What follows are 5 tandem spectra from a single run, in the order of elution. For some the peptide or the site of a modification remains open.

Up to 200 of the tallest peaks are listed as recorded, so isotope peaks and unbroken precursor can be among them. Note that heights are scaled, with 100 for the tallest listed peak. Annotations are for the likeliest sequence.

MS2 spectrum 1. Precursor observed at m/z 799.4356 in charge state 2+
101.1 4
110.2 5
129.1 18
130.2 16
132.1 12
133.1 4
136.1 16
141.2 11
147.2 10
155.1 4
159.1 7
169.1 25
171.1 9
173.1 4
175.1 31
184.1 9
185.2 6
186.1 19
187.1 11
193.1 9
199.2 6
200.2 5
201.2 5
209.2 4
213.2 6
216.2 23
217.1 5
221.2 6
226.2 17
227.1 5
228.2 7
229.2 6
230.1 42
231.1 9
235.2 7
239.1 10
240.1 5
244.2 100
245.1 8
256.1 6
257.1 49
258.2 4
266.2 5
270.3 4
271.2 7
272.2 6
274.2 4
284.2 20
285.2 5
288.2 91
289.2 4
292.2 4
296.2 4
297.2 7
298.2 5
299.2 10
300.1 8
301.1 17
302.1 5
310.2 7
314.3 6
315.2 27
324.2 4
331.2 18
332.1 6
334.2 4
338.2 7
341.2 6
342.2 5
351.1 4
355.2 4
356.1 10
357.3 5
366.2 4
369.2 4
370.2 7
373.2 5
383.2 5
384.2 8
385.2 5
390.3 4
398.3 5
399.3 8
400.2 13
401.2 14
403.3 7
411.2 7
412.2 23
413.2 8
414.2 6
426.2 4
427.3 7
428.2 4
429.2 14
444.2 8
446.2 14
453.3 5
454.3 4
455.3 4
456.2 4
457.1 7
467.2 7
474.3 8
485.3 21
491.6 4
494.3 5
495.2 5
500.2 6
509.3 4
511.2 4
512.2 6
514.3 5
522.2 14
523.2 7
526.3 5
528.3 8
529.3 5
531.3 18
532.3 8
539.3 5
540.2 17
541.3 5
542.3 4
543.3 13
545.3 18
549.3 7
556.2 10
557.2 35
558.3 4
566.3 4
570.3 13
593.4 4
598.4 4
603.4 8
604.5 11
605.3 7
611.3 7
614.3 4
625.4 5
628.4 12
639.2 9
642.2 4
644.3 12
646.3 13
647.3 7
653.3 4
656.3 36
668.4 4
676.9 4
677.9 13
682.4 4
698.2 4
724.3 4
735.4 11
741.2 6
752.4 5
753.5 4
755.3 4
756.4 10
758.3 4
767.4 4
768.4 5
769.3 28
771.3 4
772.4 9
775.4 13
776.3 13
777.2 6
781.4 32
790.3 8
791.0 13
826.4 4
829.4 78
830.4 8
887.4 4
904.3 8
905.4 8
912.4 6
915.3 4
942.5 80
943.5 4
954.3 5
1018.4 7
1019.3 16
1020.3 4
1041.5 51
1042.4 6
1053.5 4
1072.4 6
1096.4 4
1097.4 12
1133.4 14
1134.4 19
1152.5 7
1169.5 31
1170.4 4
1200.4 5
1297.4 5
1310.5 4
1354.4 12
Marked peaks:
b2: 129.1
y1: 175.1
b3: 244.2
y2: 288.2
a4: 401.2
y3: 403.3
b4-H2O: 411.2
b4-NH3: 412.2
b4-NH3 iso1: 413.2
b4: 429.2
y4-H2O: 456.2
y5-NH3: 528.3
b5-H2O: 539.3
b5-NH3: 540.2
b5-NH3 iso1: 541.3
y5: 545.3
b5: 557.2
b5 iso1: 558.3
a6: 628.4
b6-NH3: 639.2
y6: 644.3
b6: 656.3
y12++: 677.9
y13++: 735.4
b7-NH3: 752.4
y7-NH3: 755.3
b7: 769.3
y7: 772.4
b8: 826.4
y8: 829.4
y8 iso1: 830.4
y9: 942.5
y9 iso1: 943.5
y10: 1041.5
y10 iso1: 1042.4
b10: 1053.5
y11: 1169.5
y11 iso1: 1170.4
Assignment: GADK(+57.02)QVIGQVAADLR
Posterior probability: 0.75
Next best: anything else (0.25)

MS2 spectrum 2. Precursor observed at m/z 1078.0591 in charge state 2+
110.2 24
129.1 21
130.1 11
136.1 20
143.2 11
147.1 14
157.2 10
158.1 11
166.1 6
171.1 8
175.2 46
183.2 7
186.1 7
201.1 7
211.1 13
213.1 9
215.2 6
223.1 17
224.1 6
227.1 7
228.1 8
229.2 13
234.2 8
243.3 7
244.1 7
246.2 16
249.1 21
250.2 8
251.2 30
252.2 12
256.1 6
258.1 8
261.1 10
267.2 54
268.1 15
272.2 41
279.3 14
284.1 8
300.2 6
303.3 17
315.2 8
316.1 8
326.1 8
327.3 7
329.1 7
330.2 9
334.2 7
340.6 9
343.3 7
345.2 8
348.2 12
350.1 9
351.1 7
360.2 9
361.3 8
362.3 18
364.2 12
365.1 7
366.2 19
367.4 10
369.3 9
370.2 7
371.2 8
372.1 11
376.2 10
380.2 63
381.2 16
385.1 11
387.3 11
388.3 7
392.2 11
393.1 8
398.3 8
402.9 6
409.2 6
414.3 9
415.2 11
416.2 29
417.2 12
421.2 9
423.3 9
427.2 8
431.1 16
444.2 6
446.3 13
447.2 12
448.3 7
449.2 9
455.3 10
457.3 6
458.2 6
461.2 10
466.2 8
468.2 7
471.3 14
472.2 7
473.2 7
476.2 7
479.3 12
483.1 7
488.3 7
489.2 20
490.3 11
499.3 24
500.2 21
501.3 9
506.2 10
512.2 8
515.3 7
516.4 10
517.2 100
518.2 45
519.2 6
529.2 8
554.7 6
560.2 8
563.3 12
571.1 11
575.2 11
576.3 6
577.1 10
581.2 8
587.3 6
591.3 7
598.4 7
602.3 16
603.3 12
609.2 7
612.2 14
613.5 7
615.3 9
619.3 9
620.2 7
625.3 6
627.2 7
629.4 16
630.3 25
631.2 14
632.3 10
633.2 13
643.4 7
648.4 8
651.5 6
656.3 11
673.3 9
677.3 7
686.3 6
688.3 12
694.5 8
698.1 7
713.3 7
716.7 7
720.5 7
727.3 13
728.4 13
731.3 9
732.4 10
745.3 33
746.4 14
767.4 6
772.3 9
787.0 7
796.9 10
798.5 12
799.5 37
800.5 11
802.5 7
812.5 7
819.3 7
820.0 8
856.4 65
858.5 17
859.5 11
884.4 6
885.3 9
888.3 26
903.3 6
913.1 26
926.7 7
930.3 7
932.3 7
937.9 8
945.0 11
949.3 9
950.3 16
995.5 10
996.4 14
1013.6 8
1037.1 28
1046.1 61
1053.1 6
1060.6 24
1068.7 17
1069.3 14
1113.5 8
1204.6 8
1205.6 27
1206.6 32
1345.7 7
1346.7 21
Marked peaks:
imm H: 110.2
y1: 175.2
b2-H2O: 249.1
b2: 267.2
y3: 345.2
b3: 380.2
b3 iso1: 381.2
y4: 416.2
a4: 489.2
y5-H2O or b4-H2O: 499.3
b4 or y5: 517.2
a5: 602.3
y6-NH3: 615.3
b5: 630.3
y6: 632.3
b6-H2O: 727.3
y7-NH3: 728.4
y7 or b6: 745.3
y8: 858.5
y8 iso1: 859.5
y9: 995.5
precursor-H2O++: 1068.7
y11: 1205.6
Assignment: EHIHIDGM(+15.99)PLHIIDTAGLR selected as M+1
Posterior probability: 0.99
Next best: none in contention

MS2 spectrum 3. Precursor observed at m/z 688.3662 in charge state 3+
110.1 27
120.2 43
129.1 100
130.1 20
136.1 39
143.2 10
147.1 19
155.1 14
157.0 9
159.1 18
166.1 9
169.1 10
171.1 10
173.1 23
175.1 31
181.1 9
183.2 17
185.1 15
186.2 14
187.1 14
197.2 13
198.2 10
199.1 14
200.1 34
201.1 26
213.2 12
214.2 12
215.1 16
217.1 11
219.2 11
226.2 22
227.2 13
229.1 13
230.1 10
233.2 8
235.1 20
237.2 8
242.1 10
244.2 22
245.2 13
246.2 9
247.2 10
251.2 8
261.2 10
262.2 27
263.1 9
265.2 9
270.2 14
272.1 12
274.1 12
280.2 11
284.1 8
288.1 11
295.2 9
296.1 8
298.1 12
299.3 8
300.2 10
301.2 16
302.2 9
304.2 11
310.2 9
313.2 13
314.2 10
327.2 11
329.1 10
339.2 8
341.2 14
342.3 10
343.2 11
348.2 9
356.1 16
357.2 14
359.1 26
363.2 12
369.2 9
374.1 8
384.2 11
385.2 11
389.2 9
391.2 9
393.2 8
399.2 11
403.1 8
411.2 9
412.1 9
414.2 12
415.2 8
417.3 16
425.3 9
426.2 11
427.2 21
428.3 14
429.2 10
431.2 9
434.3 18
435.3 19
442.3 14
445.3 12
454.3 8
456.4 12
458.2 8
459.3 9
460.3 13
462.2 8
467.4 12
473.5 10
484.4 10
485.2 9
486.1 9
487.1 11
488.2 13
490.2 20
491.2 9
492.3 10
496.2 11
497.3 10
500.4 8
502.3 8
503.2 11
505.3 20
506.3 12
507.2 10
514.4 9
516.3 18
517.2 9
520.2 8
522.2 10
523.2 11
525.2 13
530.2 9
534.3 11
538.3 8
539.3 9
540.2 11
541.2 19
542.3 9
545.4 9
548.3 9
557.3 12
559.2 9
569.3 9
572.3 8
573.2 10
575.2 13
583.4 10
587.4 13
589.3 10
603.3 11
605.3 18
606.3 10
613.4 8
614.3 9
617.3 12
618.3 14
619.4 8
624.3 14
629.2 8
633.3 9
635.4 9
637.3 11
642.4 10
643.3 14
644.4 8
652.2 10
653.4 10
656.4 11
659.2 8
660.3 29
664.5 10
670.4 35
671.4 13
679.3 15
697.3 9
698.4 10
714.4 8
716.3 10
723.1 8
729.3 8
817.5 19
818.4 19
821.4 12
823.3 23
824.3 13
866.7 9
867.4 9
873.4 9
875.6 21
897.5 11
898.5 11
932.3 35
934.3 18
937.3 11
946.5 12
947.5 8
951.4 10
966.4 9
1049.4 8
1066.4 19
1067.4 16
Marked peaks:
imm F: 120.2
y1-H2O: 129.1
y1: 147.1
b2: 200.1
y2: 262.2
b3: 313.2
y3: 363.2
y4: 434.3
y5: 505.3
b6: 613.4
y6: 618.3
b13++: 723.1
y8: 817.5
y16++: 875.6
y17++: 932.3
y9: 946.5
y9 iso1: 947.5
Assignment: AKLDANLKDFEAQLAATDK selected as M+1
Posterior probability: 0.98
Next best: none in contention

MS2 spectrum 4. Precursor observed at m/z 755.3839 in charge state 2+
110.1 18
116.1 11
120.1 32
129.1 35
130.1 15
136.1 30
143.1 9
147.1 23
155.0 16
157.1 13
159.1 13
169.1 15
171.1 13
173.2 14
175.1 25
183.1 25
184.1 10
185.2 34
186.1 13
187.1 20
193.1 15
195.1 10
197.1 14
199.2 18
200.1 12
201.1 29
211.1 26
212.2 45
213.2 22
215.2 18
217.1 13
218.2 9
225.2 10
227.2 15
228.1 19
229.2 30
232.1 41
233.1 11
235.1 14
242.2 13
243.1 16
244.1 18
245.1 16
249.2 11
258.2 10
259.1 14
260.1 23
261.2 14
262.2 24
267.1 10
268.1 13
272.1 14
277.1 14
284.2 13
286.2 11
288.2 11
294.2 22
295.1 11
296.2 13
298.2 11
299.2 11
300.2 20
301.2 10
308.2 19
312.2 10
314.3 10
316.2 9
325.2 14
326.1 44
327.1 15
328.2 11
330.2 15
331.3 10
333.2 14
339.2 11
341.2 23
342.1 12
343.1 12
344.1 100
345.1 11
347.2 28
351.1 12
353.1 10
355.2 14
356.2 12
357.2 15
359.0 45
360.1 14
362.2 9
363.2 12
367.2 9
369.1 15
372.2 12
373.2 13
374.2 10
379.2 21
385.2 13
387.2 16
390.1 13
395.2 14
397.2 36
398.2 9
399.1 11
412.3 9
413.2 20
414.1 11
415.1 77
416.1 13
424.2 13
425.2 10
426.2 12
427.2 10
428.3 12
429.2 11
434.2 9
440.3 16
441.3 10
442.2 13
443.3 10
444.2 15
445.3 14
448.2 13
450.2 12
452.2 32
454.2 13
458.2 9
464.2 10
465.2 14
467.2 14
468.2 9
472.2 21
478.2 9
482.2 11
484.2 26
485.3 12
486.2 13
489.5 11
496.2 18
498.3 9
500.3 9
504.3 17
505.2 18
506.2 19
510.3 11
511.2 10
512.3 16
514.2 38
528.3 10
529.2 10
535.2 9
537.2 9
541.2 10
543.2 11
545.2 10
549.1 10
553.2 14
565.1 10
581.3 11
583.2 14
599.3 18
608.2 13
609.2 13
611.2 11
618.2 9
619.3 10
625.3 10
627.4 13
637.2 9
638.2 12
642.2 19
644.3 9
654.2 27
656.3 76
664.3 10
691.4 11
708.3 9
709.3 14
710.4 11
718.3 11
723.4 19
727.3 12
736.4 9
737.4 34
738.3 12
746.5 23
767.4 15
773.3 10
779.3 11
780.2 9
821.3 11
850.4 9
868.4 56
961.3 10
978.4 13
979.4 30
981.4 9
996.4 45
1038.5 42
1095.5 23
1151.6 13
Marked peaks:
imm F: 120.1
y1-H2O: 129.1
y1: 147.1
y2: 294.2
b3-H2O: 326.1
b3: 344.1
y3: 395.2
b4-H2O: 397.2
b4-H2O iso1: 398.2
b4: 415.1
b4 iso1: 416.1
y4: 452.2
a5: 486.2
b5-H2O: 496.2
b5: 514.2
y5: 599.3
b6: 642.2
y6: 656.3
b7-H2O or y7-H2O: 737.4
precursor-H2O++: 746.5
y8: 868.4
y9: 996.4
Assignment: (+42.01)-EGDAVQLVGFGTFK
Posterior probability: 0.85
Next best: anything else (0.15)

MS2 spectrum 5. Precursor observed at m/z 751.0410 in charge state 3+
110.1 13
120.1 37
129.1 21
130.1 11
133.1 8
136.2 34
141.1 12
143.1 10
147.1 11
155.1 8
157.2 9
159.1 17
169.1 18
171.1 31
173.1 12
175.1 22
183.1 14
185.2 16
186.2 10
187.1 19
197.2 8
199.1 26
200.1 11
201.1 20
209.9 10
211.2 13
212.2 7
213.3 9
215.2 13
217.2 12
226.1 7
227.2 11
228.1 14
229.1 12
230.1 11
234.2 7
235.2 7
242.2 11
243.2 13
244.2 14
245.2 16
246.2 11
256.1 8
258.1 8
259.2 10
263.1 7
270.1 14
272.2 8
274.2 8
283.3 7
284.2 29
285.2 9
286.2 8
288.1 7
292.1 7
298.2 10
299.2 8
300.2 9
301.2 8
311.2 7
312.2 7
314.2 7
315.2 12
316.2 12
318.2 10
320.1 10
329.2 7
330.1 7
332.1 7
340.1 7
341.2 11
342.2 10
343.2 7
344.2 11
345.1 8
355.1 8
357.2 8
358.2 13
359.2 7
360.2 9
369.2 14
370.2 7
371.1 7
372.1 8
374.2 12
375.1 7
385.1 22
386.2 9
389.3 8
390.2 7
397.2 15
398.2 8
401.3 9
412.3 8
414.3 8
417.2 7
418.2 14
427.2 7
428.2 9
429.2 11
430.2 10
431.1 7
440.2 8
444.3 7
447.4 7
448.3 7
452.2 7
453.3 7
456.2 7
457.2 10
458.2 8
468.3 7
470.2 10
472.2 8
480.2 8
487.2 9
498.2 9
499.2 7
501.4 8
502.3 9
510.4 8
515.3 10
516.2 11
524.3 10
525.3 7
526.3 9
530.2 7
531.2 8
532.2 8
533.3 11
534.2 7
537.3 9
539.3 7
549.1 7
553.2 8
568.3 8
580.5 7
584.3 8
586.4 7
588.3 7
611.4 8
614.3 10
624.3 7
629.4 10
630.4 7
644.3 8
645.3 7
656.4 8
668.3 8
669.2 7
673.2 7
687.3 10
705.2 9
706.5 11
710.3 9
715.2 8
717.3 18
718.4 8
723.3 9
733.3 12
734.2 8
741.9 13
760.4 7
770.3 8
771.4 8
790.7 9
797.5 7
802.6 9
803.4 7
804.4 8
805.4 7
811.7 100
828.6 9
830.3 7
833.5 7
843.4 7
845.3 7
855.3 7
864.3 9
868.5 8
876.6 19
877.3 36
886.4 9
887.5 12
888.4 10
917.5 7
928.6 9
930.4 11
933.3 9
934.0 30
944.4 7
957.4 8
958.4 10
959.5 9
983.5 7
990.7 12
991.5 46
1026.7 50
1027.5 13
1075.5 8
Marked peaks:
imm Y: 136.2
imm W: 159.1
a2: 171.1
y1: 175.1
b2: 199.1
a3: 242.2
b3: 270.1
b4: 385.1
y3: 418.2
b5: 498.2
y4: 533.3
b6: 629.4
y6: 705.2
y11++: 706.5
y13++: 811.7
y14++: 877.3
y15++: 934.0
y16++: 991.5
y17++: 1026.7
Assignment: TPADIMPLYLWLMGDDSRR selected as M+1
Posterior probability: 0.99
Next best: none in contention

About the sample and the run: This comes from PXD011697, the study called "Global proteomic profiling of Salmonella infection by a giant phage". Species sampled: Salmonella phage SPN3US. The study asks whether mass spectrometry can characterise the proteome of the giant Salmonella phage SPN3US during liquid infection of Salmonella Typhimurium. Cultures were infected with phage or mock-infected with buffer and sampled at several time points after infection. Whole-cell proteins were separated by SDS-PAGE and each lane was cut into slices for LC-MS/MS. Experimental condition: material: cells; medium: M9CA medium with glucose. Enzymatic digestion was performed using trypsin. Note that the instrument was Orbitrap Fusion Lumos. Fragments were measured at unit resolution, so match them within 0.5 m/z.